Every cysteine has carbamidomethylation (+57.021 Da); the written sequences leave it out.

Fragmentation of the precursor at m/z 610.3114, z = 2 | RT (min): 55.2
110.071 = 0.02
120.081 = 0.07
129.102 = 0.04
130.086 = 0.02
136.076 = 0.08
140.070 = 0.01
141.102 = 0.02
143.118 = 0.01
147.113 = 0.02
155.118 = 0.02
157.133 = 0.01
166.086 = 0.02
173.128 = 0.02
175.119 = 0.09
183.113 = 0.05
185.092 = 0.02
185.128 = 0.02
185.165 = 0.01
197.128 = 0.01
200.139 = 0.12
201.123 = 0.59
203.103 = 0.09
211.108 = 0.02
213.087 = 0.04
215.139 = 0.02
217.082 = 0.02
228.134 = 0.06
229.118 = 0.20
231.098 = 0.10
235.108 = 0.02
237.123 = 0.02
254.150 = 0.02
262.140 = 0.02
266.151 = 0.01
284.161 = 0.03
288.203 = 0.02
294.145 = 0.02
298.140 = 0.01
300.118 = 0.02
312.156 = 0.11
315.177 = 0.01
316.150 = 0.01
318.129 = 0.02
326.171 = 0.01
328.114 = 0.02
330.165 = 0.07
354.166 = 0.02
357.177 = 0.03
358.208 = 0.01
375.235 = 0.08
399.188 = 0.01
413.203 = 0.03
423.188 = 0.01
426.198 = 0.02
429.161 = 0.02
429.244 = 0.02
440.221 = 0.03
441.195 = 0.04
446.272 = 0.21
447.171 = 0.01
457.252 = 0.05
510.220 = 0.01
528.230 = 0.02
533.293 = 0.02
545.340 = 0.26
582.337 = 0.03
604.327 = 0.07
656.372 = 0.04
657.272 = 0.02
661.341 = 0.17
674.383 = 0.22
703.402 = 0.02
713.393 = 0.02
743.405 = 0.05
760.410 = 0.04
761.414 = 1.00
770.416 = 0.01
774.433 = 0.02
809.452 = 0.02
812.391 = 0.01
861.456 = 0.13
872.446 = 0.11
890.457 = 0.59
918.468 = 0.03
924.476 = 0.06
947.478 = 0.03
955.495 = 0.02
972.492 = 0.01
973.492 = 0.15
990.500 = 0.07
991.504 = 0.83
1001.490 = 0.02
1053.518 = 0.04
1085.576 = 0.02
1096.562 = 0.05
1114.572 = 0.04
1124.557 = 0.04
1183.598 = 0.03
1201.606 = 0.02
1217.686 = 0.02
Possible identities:
1. DLTESEVASLR - 0.99
Chemical formula: C50H86N14O21; Precursor error: -0.8 ppm; Explained intensity: 71%; Bonds covered: 9 of 10; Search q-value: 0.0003; Observed mass: 1218.608 Da; Order taken from the database: D1-L2
Explained peaks: 761.41 y7, 991.50 y9, 890.46 y8, 201.12 a2, 545.34 y5, 674.38 y6, 446.27 y4, 229.12 b2, 973.49 y9-H2O, 312.16 b3-H2O, 872.45 y8-H2O, 231.10 TE internal, 203.10 TE-CO internal, 175.12 y1, 375.24 y3, 330.17 b3, 743.41 y7-H2O, 213.09 TE-H2O internal, 441.20 b4-H2O, 656.37 y6-H2O, 657.27 b6-H2O, 528.23 b5-H2O, 288.20 y2, 217.08 ES internal, 318.13 TES internal, 215.14 LT internal, 300.12 TES-H2O internal, 211.11 b2-H2O, 429.24 y4-NH3, 316.15 SEV internal, 298.14 SEV-H2O internal, 358.21 y3-NH3, 197.13 LT-H2O internal, 447.17 TESE internal

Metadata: Cleavage enzyme: trypsin. The mass spectrometer was Orbitrap Exploris 480.